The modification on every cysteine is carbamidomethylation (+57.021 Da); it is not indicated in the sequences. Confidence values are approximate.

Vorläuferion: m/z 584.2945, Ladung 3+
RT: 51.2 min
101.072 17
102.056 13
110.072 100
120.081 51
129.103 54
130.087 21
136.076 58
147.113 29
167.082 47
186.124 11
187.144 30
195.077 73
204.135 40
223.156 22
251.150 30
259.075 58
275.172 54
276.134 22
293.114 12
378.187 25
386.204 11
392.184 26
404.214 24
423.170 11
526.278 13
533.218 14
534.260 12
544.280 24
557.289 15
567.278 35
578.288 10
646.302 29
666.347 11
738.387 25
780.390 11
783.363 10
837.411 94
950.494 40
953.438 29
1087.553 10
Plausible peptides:
- QM[Oxidation]FQLHIGNVYEAGK	very high
Formula: C78H119N21O23S; Precursor error: +6.2 ppm; Explained intensity: 82%; Bond coverage: 12 of 14; Neutral mass: 1749.862 Da
Labelled peaks: 147.11: y1; 204.14: y2; 275.17: y3; 404.21: y4; 567.28: y5; 666.35: y6; 780.39: y7; 837.41: y8; 950.49: y9; 1087.55: y10; 544.28: y10++; 738.39: y13++; 423.17: b3; 129.10: y1-H2O; 130.09: y1-NH3; 186.12: y2-H2O; 386.20: y4-H2O; 259.08: b2-NH3; 533.22: b4-H2O; 646.30: b5-H2O; 783.36: b6-H2O; 392.18: b6-H2O++; 534.26: b9-H2O++; 101.07: a1; 578.29: p-H2O+++; 223.16: internal LH-CO; 251.15: internal LH; 276.13: internal FQ; 293.11: internal YE; 526.28: internal FQLH; 102.06: immonium E; 110.07: immonium H; 120.08: immonium F; 136.08: immonium Y

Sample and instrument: Source organism: Homo sapiens. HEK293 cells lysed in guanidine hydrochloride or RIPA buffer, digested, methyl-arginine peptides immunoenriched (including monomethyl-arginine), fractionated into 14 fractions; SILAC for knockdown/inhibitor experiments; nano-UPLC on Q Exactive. Recorded for this sample: strain: HEK293; material: cells; fraction: 08. Cleavage enzyme: trypsin. Peptides were fragmented with HCD.